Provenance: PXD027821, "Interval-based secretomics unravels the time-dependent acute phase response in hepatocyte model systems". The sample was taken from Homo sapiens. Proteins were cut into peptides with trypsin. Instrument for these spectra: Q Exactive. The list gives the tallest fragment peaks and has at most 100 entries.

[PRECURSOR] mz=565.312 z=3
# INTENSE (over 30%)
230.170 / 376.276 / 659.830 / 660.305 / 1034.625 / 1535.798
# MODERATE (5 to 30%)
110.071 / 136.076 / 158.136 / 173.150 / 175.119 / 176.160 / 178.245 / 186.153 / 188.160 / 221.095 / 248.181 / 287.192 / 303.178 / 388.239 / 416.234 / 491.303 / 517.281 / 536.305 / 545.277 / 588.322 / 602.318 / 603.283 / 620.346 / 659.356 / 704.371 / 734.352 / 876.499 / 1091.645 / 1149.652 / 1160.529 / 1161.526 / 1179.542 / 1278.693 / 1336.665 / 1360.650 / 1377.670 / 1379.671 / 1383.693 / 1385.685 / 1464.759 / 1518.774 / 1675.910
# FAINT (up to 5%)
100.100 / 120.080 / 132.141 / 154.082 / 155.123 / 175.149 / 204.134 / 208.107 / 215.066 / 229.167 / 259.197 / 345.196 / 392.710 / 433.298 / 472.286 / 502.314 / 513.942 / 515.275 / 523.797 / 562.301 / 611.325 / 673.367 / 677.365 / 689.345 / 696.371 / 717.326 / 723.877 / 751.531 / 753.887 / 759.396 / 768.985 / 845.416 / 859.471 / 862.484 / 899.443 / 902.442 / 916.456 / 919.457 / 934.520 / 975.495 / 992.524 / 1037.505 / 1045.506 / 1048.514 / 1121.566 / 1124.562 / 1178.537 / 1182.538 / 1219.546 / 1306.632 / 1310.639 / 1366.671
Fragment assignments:
ion	m/z
y1 +K[+229.1629]	376.276
y2 +D	491.303
y3 +E	620.346
y5 +GK[+229.1629]	1034.625
y6 +D	1149.652
y7 +E	1278.693
y8++ +E	704.371
b1 +[+229.1629]-G	287.192
b2 +E	416.234
b3 +E	545.277
b4 +D	660.305
b5 +G	717.326
b7++ +K[+229.1629]E	602.318
b8++ +D	659.830
a1	259.197
a2	388.239
a3	517.281
int(EDGK[+229.1629])	659.356
intact tag	230.170
Proposed peptide: [+229.1629]-GEEDGK[+229.1629]EDK[+229.1629]
Match confidence: almost certain, 99%
Chemical formula: C63[13C]12H123N14[15N]3O26; From protein: High mobility group nucleosome-binding domain-containing protein 5 (HMGN5, P82970); Species: Homo sapiens